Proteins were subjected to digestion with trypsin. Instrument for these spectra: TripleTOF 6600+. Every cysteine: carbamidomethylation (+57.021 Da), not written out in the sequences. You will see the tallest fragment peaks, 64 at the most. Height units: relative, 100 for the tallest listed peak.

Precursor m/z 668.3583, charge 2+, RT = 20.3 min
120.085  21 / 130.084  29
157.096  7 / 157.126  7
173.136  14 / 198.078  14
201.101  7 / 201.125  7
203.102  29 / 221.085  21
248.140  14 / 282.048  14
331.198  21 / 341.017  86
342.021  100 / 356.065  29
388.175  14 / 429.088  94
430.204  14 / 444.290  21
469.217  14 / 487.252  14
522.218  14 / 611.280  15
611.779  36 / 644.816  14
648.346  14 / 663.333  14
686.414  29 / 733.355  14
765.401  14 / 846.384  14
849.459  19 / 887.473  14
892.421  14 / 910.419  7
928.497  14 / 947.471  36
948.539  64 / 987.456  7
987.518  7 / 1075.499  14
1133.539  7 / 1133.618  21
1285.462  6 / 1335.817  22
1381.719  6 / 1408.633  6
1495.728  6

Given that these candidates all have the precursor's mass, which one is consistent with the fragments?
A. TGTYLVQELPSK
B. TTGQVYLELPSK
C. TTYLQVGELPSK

Candidate B. Series b and y, matched ions: 2 for A, 9 for B and 4 for C.

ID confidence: confident
What each peak is:
130.084 y1-17
203.102 b2
331.198 y3
388.175 b4
444.290 y4
487.252 b5
686.414 y6
849.459 y7
948.539 y8
987.518 b9-18
1133.618 y10